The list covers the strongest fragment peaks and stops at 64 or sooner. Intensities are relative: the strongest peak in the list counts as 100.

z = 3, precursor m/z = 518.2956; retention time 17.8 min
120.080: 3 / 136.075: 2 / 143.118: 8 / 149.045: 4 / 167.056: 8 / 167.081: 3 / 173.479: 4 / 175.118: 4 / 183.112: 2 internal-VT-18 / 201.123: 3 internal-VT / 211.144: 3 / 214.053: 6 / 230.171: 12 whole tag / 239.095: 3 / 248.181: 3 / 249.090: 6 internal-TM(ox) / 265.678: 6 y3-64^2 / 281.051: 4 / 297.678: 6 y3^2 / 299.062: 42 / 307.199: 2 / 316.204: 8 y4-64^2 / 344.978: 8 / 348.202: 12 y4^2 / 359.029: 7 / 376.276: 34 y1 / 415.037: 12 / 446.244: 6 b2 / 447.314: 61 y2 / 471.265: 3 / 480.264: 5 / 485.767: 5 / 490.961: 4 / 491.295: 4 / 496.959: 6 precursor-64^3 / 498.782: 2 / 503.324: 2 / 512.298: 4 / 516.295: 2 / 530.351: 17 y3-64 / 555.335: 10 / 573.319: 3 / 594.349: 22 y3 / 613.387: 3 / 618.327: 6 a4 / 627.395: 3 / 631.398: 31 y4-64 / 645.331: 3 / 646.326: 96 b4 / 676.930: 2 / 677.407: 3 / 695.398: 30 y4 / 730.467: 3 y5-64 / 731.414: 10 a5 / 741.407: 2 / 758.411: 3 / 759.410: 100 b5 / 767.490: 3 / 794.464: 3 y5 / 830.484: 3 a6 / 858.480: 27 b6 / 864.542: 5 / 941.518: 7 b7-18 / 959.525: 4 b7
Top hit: (tmt)-TDAELVTM(ox)AK(tmt)
Estimated confidence: 99%
Alternative assignments: none close
Elemental formula: C61[13C]8H119N13[15N]2O22S; Calculated monoisotopic mass: 1551.8584 Da; Precursor error: +4.2 ppm; Bonds covered: 7 of 9; Species: Chlamydomonas reinhardtii; Precursor neutral mass: 1551.865 Da; Order taken from the database: T1-D2, A3-E4

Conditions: The sample is from Chlamydomonas reinhardtii. Cells grown in TAP or nitrogen-free TAP under continuous light at 25 °C; extracellular vesicles isolated from culture medium and proteins analysed by LC-MS/MS on an Orbitrap Fusion. The sample: material: extracellular vesicles from culture medium. The digestion used trypsin. These are HCD spectra acquired on Orbitrap Fusion.